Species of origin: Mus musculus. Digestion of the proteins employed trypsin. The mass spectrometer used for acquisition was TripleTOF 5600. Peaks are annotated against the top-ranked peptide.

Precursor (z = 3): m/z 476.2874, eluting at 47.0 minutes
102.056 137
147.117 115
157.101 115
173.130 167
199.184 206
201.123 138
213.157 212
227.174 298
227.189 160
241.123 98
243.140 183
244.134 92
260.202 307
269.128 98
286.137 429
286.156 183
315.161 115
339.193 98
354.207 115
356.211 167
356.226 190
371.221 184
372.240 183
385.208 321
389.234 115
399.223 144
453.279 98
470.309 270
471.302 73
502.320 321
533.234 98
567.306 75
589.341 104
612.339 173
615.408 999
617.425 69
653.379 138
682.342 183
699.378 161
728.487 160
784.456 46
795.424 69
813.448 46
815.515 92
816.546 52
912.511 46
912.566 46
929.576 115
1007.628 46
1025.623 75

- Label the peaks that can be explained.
  - 389.23: y3
- 502.32: y4
- 615.41: y5
- 728.49: y6
- 815.52: y7
- 929.58: y8
- 286.14: b3
- 385.21: b4
- 612.34: b6
- 699.38: b7
- 1025.62: y9-NH3
- 682.34: b7-NH3
- 795.42: b8-NH3
- 399.22: internal GEVL
- 102.06: immonium E

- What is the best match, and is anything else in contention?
  VGEVLNSILLELK 0.99